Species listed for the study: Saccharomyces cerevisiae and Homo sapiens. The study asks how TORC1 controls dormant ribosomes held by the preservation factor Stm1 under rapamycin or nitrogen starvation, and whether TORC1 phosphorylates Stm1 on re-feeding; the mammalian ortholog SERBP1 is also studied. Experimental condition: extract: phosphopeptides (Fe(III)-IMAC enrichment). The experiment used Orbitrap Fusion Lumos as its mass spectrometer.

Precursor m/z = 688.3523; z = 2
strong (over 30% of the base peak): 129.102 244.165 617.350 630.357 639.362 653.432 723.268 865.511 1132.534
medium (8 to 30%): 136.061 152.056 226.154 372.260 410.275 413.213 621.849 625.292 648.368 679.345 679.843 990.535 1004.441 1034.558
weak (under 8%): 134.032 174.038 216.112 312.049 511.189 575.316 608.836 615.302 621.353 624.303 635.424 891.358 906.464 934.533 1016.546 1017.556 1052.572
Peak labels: y2 +PK 244.17 | y3 +K 372.26 | y6 +PAL 653.43 | y8 +PD 865.51 | y11²⁺ +NTS(+79.97) 624.30 | b4 511.19 | b6 +PD 723.27 | b8 +PA 891.36 | b9 +L 1004.44 | b10 +K 1132.53 | b11²⁺ +P 615.30 | y1-H2O 129.10 | y2-H2O 226.15 | y9-H3PO4 934.53 | y11-H3PO4²⁺ 575.32 | b4-H3PO4 413.21 | b6-H3PO4 625.29 | b9-H3PO4 906.46 | b10-H3PO4 1034.56 | p-H3PO4²⁺ 639.36 | p-H2O²⁺ 679.35 | p-NH3²⁺ 679.84 | internal PALK 410.28
Top candidate: KNTS(+79.97)PDPALKPK
Probability correct: 95%
Competing matches: KNT(+79.97)SPDPALKPK (prob. 5%)
The doubt is over which residue is modified.
Modifications: phosphorylation on S4 | Observed mass: 1374.690 Da